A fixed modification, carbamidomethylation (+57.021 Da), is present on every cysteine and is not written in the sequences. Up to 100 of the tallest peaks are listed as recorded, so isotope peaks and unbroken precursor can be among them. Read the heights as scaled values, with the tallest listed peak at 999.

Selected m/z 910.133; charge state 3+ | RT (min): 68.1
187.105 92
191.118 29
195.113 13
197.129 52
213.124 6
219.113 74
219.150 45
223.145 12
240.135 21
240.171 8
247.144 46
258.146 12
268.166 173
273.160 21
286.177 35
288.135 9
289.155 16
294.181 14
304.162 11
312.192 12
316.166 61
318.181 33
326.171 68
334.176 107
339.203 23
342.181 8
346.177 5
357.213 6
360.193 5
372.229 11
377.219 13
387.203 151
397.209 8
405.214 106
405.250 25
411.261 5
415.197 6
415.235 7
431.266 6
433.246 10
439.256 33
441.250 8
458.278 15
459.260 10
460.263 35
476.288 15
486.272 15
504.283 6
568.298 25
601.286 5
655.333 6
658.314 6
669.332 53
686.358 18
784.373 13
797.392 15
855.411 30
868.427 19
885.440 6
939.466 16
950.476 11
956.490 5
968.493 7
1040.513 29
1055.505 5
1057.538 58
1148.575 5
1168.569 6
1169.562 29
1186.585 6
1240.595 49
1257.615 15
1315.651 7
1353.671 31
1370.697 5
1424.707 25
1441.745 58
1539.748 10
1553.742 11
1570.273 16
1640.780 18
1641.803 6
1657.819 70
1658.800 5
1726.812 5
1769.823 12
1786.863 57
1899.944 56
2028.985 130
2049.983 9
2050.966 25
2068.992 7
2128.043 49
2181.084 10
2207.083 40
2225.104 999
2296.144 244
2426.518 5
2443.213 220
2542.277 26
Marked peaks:
y2 +ER 304.162
y3 +R 460.263
y5 +PE 686.358
y8 +AAQ 956.490
y9 +T 1057.538
y10 +E 1186.585
y11 +A 1257.615
y12 +L 1370.697
y13 +A 1441.745
y15 +SE 1657.819
y16 +E 1786.863
y17 +L 1899.944
y17(2+) 950.476
y18 +E 2028.985
y19 +V 2128.043
y20 +P 2225.104
y21 +A 2296.144
y21(2+) 1148.575
y22 +F 2443.213
y23 +V 2542.277
b2 +VS 187.105
b3 +V 286.177
b4 +F 433.246
b5 +A 504.283
y5-NH3 669.332
y6-NH3 797.392
y7-NH3 868.427
y8-NH3 939.466
y9-NH3 1040.513
y10-H2O 1168.569
y10-NH3 1169.562
y11-NH3 1240.595
y12-NH3 1353.671
y13-NH3 1424.707
y15-NH3 1640.780
y16-NH3 1769.823
y20-H2O 2207.083
b3-H2O 268.166
b4-H2O 415.235
b5-H2O 486.272
a4 405.250
a5 476.288
internal FA-CO 191.118
internal PV 197.129
internal FA 219.113
internal VF-CO 219.150
internal VF 247.144
internal FAP 316.166
internal VFA 318.181
internal PVE 326.171
internal SVF 334.176
internal APVE 397.209
internal SVFA 405.214
internal ERE 415.197
internal PVEL 439.256
internal PVELE 568.298
internal PVELES 655.333
Candidate peptides:
  VSVFAPVELESEALAETAAQPERER (near certain)
Chemical formula: C118H190N32O42 | Theoretical neutral mass: 2727.3715 Da | Share of listed intensity explained: 85% | Backbone bonds with an ion: 18 of 24

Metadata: organism=Schistosoma mansoni. Sample details: material: esophageal fragment; time: adult, 45 days after mouse infection. Enzyme: trypsin.